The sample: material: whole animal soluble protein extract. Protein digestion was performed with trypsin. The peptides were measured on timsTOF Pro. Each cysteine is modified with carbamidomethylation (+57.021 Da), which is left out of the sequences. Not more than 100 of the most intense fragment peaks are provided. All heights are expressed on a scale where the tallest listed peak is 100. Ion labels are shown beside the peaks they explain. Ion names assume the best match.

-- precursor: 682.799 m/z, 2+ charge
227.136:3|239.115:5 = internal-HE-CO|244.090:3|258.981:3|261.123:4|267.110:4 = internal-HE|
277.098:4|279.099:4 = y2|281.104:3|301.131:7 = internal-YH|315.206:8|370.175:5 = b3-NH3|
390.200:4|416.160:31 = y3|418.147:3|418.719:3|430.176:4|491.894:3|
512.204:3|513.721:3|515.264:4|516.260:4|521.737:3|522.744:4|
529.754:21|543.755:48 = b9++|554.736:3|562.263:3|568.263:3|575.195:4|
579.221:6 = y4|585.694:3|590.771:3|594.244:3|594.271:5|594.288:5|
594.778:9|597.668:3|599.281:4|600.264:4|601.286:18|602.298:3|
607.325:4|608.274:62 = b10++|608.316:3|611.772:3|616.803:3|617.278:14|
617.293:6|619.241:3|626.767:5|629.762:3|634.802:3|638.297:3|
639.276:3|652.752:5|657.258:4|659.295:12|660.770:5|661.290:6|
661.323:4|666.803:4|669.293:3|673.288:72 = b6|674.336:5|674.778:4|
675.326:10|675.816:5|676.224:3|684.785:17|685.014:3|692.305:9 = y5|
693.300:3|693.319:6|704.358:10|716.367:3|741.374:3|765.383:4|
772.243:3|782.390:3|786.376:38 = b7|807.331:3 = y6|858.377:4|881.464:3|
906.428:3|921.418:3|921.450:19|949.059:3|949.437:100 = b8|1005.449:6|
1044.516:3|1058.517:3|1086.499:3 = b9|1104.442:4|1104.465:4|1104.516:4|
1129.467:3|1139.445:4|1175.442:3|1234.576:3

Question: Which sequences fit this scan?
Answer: TREGNDLYHEM
ID confidence: almost certain, 99%